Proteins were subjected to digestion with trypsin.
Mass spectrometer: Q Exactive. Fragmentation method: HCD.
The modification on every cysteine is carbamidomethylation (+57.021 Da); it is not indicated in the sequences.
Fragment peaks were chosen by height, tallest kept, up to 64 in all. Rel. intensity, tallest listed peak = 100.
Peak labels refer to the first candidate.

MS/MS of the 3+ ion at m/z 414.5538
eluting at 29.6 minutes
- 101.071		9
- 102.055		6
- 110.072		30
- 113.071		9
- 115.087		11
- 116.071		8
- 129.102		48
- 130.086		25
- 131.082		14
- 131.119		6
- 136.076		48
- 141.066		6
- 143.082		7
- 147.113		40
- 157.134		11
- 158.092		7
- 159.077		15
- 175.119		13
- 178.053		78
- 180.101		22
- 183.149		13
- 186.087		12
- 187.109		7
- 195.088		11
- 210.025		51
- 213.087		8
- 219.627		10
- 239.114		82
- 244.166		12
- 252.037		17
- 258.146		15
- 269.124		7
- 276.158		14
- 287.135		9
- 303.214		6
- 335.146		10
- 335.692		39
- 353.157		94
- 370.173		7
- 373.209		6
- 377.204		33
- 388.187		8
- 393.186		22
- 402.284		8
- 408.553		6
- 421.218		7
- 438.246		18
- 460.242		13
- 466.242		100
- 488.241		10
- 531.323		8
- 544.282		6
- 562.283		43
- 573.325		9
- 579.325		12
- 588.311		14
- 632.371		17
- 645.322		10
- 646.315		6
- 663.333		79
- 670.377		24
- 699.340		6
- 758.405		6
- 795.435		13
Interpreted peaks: {"y1 +K": 147.11, "y2 +E": 276.16, "y3 +T": 377.20, "y5 +GQ": 562.28, "y6 +T": 663.33, "b2 +TH": 239.11, "b3 +N": 353.16, "b4 +L": 466.24, "b5 +L": 579.33, "y1-H2O": 129.10, "y1-NH3": 130.09, "y2-H2O": 258.15, "y3-H2O^2": 180.10, "y6-H2O": 645.32, "y7-H2O": 758.41, "b3-H2O": 335.15, "a4": 438.25, "p-H2O^3": 408.55, "internal TG-CO": 131.08, "internal TG-H2O": 141.07, "internal GQ-CO": 158.09, "internal TG": 159.08, "internal GQ": 186.09, "internal TGQ-H2O": 269.12, "internal TGQ": 287.14, "imm(Q)": 101.07, "imm(E)": 102.06, "imm(H)": 110.07}
Candidate: THNLLTGQTEK (0.99)
Mods: none
Chemical formula: C52H88N16O19
Theoretical neutral mass: 1240.6412 Da
Mass error: -1.3 ppm
Cleavages seen: 8 of 10
Residues whose order the peaks leave open: T1-H2, G7-Q8